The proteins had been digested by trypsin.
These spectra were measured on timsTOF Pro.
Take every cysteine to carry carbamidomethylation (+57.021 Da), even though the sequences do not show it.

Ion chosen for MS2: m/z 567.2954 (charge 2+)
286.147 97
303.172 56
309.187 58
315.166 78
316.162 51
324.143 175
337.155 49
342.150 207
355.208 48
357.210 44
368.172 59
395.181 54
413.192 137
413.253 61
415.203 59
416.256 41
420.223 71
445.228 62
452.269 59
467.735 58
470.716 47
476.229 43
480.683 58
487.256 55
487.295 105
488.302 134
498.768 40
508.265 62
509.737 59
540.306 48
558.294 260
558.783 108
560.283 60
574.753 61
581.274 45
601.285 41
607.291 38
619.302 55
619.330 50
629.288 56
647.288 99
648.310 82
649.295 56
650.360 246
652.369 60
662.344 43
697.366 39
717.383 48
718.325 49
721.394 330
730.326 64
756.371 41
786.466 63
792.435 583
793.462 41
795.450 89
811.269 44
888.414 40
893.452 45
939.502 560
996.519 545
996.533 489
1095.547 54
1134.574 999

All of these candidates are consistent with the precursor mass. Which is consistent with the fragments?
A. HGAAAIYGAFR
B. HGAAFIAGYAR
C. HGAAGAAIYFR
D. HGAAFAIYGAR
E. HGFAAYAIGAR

It is E, HGFAAYAIGAR. Count the b and y ions that match: 3 for A, 4 for B, 3 for C, 5 for D and 13 for E.

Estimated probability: 99%
Annotation: 303.172 (y(3)), 416.256 (y(4)), 487.295 (y(5)), 650.360 (y(6)), 721.394 (y(7)), 792.435 (y(8)), 939.502 (y(9)), 996.533 (y(10)), 498.768 (y(10)^2), 342.150 (b(3)), 413.192 (b(4)), 647.288 (b(6)), 718.325 (b(7)), 888.414 (b(9)), 286.147 (y(3)-17), 324.143 (b(3)-18), 395.181 (b(4)-18), 629.288 (b(6)-18), 558.294 (parent-18^2), 558.783 (parent-17^2)